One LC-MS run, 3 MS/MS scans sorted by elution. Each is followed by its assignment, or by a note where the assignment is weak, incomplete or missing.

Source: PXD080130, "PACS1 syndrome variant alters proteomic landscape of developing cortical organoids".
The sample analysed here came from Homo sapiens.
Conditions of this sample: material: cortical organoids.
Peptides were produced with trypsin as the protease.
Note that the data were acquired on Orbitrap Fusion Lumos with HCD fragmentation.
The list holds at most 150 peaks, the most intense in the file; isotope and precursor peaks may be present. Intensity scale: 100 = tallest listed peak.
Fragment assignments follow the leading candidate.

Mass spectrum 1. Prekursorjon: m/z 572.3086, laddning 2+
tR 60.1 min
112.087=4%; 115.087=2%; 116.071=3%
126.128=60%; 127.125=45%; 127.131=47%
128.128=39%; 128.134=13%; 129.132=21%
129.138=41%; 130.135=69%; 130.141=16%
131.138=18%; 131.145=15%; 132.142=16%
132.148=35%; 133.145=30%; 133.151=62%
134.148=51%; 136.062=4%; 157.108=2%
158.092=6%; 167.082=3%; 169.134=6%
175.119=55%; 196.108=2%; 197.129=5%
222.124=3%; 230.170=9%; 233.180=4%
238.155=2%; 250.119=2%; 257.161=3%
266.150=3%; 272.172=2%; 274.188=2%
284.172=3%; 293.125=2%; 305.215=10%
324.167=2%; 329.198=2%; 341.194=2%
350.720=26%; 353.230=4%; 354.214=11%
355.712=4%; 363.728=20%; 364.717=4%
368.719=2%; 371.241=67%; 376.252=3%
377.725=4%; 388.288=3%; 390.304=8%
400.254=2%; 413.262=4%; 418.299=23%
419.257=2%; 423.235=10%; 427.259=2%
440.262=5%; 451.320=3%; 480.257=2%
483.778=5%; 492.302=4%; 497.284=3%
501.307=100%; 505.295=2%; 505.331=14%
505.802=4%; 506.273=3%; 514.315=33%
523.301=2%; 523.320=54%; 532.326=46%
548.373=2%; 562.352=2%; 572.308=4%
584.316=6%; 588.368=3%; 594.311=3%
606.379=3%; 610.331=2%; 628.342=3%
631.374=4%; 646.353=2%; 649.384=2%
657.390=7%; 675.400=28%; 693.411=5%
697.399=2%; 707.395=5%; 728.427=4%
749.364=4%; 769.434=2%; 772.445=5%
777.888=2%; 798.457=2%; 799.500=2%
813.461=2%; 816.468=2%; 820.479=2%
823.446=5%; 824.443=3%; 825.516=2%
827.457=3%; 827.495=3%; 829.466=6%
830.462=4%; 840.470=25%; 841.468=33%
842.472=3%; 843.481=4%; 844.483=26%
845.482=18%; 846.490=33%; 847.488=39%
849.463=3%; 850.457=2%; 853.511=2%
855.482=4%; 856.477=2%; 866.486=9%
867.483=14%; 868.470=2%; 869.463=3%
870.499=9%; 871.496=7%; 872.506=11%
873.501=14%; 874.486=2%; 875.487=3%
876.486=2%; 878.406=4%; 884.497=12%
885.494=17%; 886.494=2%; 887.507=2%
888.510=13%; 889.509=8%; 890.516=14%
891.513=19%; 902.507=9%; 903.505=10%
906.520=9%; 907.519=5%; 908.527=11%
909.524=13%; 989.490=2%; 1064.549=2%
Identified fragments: tag reporter 130.135, y3 371.241, tag reporter 133.151, tag reporter 126.128, y1 175.119, parent-98^2+ 523.320, tag reporter 134.148, tag reporter 127.131, tag reporter 127.125, tag reporter 129.138, tag reporter 128.128, tag reporter 132.148, tag reporter 133.145, b4-98 675.400, b1 418.299, tag reporter 129.132, tag reporter 131.138, tag reporter 130.141, tag reporter 132.142, tag reporter 131.145, b2 505.331, tag reporter 128.134, y3-17 354.214, whole tag 305.215, a1 390.304, y1-17 158.092, y4-98 440.262, y3-18 353.230, parent^2+ 572.308, imm(R-17) 112.087, b3-18 588.368, b3 606.379, y6-98 628.342, y2-17 257.161, y2 274.188, y1-18 157.108
Peptide matches:
1. (tmtpro)-LSTS(ph)PVR	99%
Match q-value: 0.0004

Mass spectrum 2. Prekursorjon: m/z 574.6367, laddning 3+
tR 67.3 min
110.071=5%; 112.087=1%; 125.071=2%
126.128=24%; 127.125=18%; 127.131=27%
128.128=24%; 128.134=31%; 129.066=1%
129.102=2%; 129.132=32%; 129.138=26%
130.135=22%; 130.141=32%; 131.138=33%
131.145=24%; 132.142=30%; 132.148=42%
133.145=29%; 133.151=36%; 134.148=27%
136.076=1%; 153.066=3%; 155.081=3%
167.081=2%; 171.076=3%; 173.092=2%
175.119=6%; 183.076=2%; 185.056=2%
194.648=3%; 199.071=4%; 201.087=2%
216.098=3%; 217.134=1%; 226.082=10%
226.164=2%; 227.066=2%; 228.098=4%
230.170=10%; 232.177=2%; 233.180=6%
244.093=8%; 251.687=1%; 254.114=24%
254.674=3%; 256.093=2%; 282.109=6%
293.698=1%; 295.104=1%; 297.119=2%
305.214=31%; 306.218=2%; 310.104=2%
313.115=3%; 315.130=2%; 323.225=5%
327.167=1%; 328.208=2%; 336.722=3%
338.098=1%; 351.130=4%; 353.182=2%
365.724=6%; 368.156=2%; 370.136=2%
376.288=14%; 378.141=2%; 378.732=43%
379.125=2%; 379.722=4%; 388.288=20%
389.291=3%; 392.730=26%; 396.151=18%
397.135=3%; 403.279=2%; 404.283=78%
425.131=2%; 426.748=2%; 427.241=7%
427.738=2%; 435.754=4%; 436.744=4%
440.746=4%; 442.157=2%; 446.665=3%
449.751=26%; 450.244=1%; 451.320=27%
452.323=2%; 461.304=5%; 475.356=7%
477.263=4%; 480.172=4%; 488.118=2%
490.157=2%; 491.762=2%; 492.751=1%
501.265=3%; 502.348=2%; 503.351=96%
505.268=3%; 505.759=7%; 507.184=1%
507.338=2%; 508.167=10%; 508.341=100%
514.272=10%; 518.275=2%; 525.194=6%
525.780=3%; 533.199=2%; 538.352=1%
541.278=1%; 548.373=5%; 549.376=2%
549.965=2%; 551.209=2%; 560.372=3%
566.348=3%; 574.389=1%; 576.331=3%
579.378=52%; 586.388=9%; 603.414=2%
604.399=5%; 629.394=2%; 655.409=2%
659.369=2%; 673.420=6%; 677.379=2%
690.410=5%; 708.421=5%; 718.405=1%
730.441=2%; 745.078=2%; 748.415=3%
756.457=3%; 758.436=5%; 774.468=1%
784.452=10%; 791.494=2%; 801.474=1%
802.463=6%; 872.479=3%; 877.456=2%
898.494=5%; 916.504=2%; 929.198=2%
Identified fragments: y2 508.341, b2 503.351, b1 404.283, y3 579.378, tag reporter 132.148, tag reporter 133.151, tag reporter 131.138, tag reporter 130.141, tag reporter 129.132, tag reporter 128.134, whole tag 305.214, tag reporter 132.142, tag reporter 133.145, y1 451.320, tag reporter 134.148, tag reporter 127.131, tag reporter 129.138, tag reporter 131.145, tag reporter 128.128, tag reporter 126.128, tag reporter 130.135, tag reporter 127.125, a1 376.288, int. EN-18 226.082, b3-18 586.388, int. EN 244.093, a2 475.356, b4-98 673.420, b5-98 802.463, y4-18 690.410, y4 708.421, b3 604.399, y2^2+ 254.674, int. EN-28 216.098, y1^2+ 226.164, int. EA-18 183.076, int. EA-28 173.092, int. NEA 315.130, y1 M+1 452.323, b6-98 916.504, int. NEA-18 297.119, whole tag M+1 306.218, int. EA 201.087, int. AG 129.066
Peptide matches:
1. (tmtpro)-VVTS(ph)ENEAGK(tmtpro)	98%
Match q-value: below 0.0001

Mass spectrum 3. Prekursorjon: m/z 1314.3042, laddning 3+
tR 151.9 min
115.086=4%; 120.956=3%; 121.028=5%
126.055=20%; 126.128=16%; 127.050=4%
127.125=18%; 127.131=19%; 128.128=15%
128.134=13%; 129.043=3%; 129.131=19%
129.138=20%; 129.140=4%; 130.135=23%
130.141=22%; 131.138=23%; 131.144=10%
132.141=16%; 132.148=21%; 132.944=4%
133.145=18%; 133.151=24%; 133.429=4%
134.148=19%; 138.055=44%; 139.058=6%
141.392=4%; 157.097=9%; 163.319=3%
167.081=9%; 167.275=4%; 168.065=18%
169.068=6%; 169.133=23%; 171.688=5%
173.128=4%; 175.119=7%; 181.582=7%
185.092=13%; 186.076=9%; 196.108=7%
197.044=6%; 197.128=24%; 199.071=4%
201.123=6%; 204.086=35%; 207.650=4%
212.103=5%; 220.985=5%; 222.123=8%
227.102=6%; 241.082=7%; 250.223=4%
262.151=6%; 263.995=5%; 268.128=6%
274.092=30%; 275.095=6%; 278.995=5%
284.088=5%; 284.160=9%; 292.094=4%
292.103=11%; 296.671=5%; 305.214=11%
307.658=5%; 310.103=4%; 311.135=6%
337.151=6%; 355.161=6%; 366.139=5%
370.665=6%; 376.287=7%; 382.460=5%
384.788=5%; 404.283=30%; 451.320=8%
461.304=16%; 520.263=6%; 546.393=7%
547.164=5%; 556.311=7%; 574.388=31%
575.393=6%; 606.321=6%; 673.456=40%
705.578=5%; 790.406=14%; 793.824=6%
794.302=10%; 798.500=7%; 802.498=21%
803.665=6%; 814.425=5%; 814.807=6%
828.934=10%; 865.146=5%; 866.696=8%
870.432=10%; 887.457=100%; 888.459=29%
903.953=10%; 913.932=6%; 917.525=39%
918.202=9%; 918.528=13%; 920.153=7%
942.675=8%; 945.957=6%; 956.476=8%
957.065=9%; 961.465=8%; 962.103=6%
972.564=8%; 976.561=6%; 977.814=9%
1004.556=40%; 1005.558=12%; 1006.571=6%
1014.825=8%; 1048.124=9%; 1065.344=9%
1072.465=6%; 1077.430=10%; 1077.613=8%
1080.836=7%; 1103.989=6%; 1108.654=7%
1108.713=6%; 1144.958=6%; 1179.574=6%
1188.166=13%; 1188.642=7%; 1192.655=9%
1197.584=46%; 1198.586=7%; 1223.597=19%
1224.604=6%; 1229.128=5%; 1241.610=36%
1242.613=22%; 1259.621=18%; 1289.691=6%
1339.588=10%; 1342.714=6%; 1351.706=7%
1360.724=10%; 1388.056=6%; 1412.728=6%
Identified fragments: y9 887.457, b7 1004.556, b4 673.456, b6 917.525, y13-98 1241.610, b3 574.388, b1 404.283, y9 M+1 888.459, tag reporter 133.151, tag reporter 130.135, tag reporter 131.138, tag reporter 130.141, y13-98 M+1 1242.613, b5 802.498, tag reporter 132.148, tag reporter 129.138, tag reporter 129.131, tag reporter 127.131, tag reporter 134.148, tag reporter 133.145, tag reporter 127.125, tag reporter 126.128, b2 461.304, tag reporter 132.141, tag reporter 128.128, y8 790.406, b6 M+1 918.528, tag reporter 128.134, b7 M+1 1005.558, whole tag 305.214, b11 1360.724, y13 1339.588, tag reporter 131.144, y9-17 870.432, int. SPV 284.160, y10-98 956.476, a3 546.393, y1 175.119, a1 376.287, b9 1188.642, y6 606.321, y2 262.151, b10 1289.691, b3 M+1 575.393, a7 976.561, b11-18 1342.714, tag reporter 129.140
Peptide matches:
1. (tmtpro)-VGLVEDSPSTAGDGDDSPVVSLTVPSTS(ph)PPSSSGLSR	80%